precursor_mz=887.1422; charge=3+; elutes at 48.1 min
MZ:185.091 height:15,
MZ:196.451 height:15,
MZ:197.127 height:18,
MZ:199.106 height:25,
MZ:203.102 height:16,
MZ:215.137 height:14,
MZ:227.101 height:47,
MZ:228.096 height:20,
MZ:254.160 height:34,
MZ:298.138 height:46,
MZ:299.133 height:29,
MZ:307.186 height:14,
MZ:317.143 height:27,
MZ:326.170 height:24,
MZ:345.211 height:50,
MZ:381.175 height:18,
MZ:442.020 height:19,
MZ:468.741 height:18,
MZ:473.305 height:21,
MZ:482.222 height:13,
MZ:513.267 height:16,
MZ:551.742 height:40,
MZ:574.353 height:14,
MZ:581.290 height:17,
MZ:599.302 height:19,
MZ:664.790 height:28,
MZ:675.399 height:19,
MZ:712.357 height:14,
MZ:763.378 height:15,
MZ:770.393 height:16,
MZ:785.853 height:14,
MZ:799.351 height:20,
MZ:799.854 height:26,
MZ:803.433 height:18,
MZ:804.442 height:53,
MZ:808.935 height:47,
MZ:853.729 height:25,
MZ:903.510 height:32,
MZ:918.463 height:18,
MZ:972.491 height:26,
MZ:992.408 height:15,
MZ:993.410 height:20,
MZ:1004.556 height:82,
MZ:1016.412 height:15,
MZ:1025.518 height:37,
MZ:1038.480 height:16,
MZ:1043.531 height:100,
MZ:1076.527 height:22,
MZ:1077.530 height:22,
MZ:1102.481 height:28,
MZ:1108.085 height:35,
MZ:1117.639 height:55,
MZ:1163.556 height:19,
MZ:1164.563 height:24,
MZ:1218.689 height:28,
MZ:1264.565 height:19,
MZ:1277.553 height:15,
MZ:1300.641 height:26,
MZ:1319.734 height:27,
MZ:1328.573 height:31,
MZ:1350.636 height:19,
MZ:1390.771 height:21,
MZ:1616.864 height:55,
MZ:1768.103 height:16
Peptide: GSTAKPVQ(deam)TTAPEATTLTVETTKPTK
Match confidence: very likely
Mods: deamidation on Q8 | Error: +3.2 ppm | Matched intensity: 61% | Cleavages seen: 16 of 25 | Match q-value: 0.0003 | Organism: Sparus aurata | Precursor neutral mass: 2658.405 Da | Order not fixed by the main ion series: G1-A4, P6-Q8, P12-E13, P24-K26
Explained peaks: [(1043.531, "b11"), (1004.556, "y9"), (1117.639, "y10"), (1616.864, "y15"), (804.442, "y7"), (345.211, "y3"), (227.101, "int(PE)"), (808.935, "y15(2+)"), (298.138, "int(APE)"), (1025.518, "b11-H2O"), (1108.085, "y21(2+)"), (903.510, "y8"), (299.133, "b4-H2O"), (1218.689, "y11"), (1319.734, "y12"), (317.143, "b4"), (972.491, "b10"), (199.106, "int(PT)"), (326.170, "int(PVQ(deam))"), (473.305, "y4"), (1390.771, "y13"), (228.096, "b3-H2O"), (675.399, "y6"), (599.302, "int(PVQ(deam)TTA)"), (197.127, "int(PV)"), (770.393, "b8"), (513.267, "b11-H2O(2+)"), (203.102, "int(TT)"), (185.091, "int(TT-H2O)"), (574.353, "y5"), (712.357, "b15-H2O(2+)"), (215.137, "int(TL)")]

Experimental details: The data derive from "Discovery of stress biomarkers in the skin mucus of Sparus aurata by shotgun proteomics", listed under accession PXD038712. Sample organism: Sparus aurata. Recorded for this sample: material: skin mucus; treatment: hypoxia. Proteolytic enzyme: trypsin. Tandem mass spectra were obtained on Q Exactive.